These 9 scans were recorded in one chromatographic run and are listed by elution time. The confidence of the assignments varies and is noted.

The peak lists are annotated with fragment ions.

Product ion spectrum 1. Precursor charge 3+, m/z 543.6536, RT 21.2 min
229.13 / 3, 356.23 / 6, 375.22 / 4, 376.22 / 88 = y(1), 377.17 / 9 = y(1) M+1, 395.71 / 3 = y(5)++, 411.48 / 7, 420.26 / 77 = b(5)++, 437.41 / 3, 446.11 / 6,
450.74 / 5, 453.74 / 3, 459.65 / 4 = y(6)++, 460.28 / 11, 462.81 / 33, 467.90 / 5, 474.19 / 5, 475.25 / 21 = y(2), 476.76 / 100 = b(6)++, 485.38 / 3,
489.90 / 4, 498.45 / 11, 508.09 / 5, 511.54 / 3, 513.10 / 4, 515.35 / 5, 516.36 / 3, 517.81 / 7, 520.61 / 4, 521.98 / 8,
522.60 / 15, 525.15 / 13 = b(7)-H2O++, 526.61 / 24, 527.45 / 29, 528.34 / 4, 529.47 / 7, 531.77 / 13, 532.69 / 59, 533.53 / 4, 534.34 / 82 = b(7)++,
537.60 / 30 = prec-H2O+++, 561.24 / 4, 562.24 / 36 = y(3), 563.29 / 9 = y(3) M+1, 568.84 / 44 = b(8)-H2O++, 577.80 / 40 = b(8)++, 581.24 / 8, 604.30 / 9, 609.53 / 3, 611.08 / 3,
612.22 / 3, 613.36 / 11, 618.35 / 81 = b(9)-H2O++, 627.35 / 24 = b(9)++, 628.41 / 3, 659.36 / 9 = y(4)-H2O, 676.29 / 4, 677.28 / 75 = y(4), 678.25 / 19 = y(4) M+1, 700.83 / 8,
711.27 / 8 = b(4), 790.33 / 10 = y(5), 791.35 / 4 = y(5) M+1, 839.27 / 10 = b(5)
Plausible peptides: {"(+229.16)-H(+15.99)TLNQIDSVK(+229.16)": 0.40}

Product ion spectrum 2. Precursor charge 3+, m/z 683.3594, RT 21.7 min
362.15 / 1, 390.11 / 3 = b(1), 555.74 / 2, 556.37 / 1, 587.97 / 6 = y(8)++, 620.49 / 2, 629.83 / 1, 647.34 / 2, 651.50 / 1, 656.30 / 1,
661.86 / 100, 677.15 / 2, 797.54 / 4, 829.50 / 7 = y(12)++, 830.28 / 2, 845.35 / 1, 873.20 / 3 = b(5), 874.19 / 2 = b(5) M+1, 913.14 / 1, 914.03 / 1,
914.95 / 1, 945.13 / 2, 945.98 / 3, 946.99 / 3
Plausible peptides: {"(+229.16)-C(+57.02)PC(+57.02)PEPLRGVM(+15.99)EK(+229.16) as its M+1 isotope": 0.65}

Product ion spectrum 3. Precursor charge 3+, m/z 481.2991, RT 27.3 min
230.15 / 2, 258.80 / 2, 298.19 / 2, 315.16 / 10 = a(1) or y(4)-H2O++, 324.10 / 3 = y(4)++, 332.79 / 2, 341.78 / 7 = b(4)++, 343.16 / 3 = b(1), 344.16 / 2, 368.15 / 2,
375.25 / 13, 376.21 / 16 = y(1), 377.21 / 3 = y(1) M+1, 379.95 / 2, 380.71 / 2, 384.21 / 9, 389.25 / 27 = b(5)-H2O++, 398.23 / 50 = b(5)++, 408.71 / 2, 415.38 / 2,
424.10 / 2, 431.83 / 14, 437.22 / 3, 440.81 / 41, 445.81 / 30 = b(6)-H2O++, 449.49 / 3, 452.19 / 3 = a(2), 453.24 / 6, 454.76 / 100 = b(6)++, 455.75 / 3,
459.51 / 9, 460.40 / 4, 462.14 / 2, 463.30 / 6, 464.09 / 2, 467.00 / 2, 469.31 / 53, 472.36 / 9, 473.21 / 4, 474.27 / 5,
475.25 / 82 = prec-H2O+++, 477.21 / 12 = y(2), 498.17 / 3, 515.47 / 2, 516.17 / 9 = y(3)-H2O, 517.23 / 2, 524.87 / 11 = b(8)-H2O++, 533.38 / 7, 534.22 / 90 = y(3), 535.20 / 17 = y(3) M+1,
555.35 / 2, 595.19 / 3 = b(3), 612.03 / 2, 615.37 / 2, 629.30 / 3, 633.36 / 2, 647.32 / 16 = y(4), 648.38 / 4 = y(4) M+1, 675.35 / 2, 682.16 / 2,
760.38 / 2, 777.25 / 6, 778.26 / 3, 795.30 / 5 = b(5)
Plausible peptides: {"(+229.16)-LHN(+0.98)SLIGTK(+229.16)": 0.95}
Precursor mass error: +3.4 ppm; Backbone bonds with an ion: 7 of 8; Protein: Vigilin (HDLBP, Q00341); Residues: 664-672

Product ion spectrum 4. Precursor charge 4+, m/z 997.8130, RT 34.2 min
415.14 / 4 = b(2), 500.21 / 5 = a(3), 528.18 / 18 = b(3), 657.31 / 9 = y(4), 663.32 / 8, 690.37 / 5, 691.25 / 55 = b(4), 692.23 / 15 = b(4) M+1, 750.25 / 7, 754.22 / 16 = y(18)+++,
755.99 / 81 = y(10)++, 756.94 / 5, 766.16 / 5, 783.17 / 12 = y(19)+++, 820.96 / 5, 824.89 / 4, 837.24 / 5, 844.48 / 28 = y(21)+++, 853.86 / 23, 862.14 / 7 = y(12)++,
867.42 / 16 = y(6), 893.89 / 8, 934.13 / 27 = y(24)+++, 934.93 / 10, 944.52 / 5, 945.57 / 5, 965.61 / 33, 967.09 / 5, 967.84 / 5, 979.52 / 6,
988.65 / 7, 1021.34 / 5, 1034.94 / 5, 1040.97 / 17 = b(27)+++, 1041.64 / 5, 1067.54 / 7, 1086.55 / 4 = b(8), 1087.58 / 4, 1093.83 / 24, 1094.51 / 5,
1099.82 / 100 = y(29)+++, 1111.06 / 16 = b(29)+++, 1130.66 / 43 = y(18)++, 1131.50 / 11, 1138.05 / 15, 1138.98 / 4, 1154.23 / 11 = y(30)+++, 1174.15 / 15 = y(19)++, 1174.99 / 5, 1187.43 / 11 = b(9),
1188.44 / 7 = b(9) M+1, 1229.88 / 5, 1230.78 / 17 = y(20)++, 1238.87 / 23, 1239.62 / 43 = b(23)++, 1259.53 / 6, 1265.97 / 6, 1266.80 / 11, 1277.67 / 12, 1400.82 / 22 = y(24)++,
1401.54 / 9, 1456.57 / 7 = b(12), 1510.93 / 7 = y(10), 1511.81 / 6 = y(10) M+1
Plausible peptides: {"(+229.16)-ANLYPPSNTPGDALSPGGGLRPN(+0.98)GQTK(+229.16)PLPALK(+229.16) as its M+1 isotope": 0.90}
Backbone bonds with an ion: 13 of 32; Protein: Egl nine homolog 1 (EGLN1, Q9GZT9); Residues: 160-192

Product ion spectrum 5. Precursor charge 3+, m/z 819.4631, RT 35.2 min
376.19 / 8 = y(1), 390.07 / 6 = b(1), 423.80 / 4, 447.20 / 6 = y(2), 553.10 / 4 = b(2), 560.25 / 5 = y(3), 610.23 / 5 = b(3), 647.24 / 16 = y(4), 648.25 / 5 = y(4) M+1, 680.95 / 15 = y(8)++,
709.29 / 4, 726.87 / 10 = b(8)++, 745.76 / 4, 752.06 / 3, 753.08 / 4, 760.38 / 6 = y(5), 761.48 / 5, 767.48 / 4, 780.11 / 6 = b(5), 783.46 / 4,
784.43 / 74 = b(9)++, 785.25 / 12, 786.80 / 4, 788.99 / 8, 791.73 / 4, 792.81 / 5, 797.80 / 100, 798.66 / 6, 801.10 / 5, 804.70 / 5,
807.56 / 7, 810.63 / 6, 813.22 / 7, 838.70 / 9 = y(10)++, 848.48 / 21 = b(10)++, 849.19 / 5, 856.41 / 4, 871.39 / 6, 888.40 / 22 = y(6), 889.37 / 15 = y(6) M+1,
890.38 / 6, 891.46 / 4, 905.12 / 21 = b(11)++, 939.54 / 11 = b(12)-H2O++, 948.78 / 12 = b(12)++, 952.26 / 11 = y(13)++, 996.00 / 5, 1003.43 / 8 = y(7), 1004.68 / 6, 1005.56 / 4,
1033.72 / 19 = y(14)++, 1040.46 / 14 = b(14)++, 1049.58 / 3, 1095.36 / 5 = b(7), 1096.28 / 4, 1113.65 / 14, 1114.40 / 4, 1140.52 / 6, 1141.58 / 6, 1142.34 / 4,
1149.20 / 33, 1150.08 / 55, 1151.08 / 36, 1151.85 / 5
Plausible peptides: {"(+229.16)-C(+57.02)YGGLWEK(+229.16)DQLSIAK(+229.16) as its M+1 isotope": 0.99}
Backbone bonds with an ion: 12 of 14; Protein: Inositol polyphosphate 5-phosphatase K (INPP5K, Q9BT40); Residues: 213-227

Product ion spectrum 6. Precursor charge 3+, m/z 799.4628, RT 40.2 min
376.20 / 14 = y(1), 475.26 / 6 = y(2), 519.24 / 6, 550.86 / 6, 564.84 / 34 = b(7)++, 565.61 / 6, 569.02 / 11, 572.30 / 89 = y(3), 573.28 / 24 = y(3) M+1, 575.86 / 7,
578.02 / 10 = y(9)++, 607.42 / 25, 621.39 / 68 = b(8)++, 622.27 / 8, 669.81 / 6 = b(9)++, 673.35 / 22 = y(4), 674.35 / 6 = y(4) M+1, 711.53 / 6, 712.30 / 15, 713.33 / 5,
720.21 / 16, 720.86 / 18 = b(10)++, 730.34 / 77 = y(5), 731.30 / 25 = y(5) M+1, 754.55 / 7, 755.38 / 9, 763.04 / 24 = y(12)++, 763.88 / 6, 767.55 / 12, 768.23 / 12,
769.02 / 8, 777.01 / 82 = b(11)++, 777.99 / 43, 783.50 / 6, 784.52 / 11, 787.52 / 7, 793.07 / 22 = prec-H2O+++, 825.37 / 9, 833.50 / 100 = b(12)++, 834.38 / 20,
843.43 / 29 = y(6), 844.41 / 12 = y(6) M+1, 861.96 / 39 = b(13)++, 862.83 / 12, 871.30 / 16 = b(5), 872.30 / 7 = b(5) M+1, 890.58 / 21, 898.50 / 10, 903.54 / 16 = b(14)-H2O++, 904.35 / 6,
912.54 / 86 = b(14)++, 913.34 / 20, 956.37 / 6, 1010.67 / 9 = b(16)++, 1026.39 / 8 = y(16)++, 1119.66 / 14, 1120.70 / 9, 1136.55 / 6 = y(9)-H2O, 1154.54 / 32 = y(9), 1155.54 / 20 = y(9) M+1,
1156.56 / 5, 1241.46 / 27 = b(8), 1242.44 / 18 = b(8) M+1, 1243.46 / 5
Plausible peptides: {"(+229.16)-DRC(+57.02)PLPC(+57.02)IPTLIGTPVK(+229.16) as its M+1 isotope": 0.99}
Backbone bonds with an ion: 12 of 16; Protein: Rac GTPase-activating protein 1 (RACGAP1, Q9H0H5); Residues: 329-345

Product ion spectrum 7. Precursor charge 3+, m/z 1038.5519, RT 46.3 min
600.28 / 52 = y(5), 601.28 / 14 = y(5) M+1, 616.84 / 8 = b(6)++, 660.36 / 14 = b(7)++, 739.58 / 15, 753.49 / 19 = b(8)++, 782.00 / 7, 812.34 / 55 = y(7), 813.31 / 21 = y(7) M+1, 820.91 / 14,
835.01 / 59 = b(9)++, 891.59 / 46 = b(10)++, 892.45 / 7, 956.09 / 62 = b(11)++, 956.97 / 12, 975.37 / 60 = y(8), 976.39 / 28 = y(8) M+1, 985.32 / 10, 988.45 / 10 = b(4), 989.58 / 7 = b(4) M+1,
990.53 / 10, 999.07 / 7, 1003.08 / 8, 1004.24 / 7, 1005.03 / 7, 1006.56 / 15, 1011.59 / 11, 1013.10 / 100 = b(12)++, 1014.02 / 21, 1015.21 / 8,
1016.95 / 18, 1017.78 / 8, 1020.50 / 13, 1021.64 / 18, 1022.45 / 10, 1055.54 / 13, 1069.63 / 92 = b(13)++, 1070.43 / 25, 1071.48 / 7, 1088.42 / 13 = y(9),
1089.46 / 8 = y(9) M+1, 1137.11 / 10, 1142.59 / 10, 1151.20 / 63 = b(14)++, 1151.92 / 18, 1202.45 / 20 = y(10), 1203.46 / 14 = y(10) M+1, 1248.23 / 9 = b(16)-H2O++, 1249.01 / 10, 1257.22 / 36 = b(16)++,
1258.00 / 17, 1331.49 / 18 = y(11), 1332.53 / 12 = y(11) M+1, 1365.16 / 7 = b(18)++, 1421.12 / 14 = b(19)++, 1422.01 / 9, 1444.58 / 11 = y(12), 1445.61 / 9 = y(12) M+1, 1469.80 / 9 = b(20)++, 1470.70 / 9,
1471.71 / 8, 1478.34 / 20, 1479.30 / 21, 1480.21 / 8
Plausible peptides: {"(+229.16)-LQC(+57.02)K(+229.16)PFSWYLENIYPDSQIPR as its M+1 isotope": 0.99}
Backbone bonds with an ion: 14 of 20; Protein: Polypeptide N-acetylgalactosaminyltransferase 1 (GALNT1, Q10472); Residues: 406-426

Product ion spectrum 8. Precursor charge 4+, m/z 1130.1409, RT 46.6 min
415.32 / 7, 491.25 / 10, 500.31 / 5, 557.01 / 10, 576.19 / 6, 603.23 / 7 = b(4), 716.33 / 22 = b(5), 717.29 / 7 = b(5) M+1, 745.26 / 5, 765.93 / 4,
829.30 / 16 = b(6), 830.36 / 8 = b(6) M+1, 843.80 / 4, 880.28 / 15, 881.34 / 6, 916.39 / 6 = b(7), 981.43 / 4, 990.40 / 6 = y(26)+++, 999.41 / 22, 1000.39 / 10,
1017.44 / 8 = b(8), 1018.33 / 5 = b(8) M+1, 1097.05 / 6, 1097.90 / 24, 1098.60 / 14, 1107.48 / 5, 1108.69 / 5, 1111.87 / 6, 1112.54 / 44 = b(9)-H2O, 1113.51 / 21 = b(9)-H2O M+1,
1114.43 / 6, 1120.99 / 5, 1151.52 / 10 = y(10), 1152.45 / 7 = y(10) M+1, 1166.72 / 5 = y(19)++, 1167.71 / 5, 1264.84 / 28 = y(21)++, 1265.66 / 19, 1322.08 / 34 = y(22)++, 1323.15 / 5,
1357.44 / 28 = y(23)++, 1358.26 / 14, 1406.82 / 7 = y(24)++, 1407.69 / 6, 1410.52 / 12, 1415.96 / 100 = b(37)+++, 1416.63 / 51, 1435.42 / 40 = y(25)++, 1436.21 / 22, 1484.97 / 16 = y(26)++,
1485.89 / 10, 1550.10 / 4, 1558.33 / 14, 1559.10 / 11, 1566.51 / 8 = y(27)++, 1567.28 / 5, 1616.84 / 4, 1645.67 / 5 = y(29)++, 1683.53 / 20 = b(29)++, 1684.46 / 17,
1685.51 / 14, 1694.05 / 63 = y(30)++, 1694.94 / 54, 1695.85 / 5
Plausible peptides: {"(+229.16)-NSTALISTIPGTYVGVANPVPASLLLNK(+229.16)DPNLGLNRDPR as its M+1 isotope": 0.90}
Backbone bonds with an ion: 17 of 38; Protein: BCL-6 corepressor-like protein 1 (BCORL1, Q5H9F3); Residues: 705-743

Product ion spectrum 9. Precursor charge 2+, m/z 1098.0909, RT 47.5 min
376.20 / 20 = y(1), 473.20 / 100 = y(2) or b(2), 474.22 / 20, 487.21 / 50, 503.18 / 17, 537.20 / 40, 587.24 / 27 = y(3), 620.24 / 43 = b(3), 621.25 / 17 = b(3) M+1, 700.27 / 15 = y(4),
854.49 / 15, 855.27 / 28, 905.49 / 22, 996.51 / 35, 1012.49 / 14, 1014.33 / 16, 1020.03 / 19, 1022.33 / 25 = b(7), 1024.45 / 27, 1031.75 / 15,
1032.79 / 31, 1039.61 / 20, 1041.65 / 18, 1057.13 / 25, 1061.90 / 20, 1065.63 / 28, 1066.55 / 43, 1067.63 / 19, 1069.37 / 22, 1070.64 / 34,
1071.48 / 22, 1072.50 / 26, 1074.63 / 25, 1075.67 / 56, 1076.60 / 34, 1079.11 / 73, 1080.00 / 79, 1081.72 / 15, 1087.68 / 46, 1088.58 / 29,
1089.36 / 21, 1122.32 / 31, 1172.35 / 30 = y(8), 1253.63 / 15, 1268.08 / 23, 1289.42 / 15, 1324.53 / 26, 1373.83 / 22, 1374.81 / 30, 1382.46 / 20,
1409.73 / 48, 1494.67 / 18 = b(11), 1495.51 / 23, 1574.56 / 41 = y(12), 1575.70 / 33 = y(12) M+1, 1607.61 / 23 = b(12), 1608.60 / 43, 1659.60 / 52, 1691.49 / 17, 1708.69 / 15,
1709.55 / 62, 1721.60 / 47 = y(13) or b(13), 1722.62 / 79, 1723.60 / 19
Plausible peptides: {"(+229.16)-GWFPSSMTEEILNPK(+229.16) as its M+1 isotope": 0.99}
Backbone bonds with an ion: 5 of 14; Protein: Ephexin-1 (NGEF, Q8N5V2); Residues: 661-675

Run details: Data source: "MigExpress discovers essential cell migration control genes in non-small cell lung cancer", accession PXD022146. The biological material was derived from Homo sapiens. Proteomes of 54 non-small cell lung cancer cell lines, classed by measured migration speed, were profiled to find genes whose expression differs between fast- and slow-migrating cells. Cell lines were multiplexed with TMT10plex together with a pooled reference, and each plex was fractionated before LC-MS. Sample details: material: cultured cells (cell lysate); medium: RPMI with 10% FBS. Protein cleavage by trypsin. Instrument = Orbitrap Fusion Lumos; fragmentation = CID. MS2 resolution: low (0.5 m/z tolerance).